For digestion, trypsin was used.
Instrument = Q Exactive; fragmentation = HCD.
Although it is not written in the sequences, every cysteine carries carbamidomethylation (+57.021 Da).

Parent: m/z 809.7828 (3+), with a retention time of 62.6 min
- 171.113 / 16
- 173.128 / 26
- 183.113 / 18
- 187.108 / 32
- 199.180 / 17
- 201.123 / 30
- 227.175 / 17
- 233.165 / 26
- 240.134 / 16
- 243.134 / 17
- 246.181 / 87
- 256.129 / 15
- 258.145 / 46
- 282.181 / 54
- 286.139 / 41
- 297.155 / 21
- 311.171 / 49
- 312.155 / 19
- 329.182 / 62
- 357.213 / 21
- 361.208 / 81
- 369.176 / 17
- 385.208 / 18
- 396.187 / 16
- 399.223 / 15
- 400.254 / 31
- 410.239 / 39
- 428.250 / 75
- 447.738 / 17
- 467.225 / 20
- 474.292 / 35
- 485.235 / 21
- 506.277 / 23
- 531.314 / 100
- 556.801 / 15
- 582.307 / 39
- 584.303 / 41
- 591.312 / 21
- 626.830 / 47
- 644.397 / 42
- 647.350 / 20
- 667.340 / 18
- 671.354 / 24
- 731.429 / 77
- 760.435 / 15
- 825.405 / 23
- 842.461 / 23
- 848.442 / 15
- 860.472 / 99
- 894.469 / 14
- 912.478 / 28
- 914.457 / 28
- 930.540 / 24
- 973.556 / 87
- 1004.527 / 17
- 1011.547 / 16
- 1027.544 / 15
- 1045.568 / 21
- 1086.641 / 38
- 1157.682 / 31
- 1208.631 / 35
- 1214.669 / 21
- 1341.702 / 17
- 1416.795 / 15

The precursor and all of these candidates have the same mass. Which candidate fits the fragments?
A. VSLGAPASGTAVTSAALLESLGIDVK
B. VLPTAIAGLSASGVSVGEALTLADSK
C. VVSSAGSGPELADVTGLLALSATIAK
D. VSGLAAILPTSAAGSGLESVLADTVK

Answer: A (VSLGAPASGTAVTSAALLESLGIDVK).

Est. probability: 0.99
Fragment annotation:
| m/z | ion |
|---|---|
| 531.31 | y(5) |
| 860.47 | y(8) |
| 973.56 | y(9) |
| 246.18 | y(2) |
| 361.21 | y(3) |
| 731.43 | y(7) |
| 428.25 | b(5) |
| 329.18 | internal-SLGA |
| 282.18 | b(3)-H2O |
| 258.15 | internal-SLG |
| 644.40 | y(6) |
| 286.14 | internal-GID |
| 410.24 | b(5)-H2O |
| 1086.64 | y(10) |
| 474.29 | y(4) |
| 187.11 | b(2) |
| 400.25 | a(5) |
| 1157.68 | y(11) |
| 201.12 | internal-SL |
| 912.48 | b(11) |
| 173.13 | internal-SL-CO |
| 842.46 | y(8)-H2O |
| 485.24 | internal-PASGTA |
| 357.21 | b(4) |
| 297.16 | internal-GAPA |
| 183.11 | internal-SL-H2O |
| 385.21 | internal-GIDV |
| 1341.70 | b(16) |
| 227.18 | internal-LL |
| 243.13 | internal-LE |
| 199.18 | internal-LL-CO |
| 171.11 | internal-LG |
| 240.13 | internal-APA |
| 1011.55 | b(12) |
| 1416.80 | y(14) |
| 1027.54 | y(22)-NH3 2+ |
| 256.13 | internal-PAS |
| 399.22 | internal-LGID |
| 894.47 | b(11)-H2O |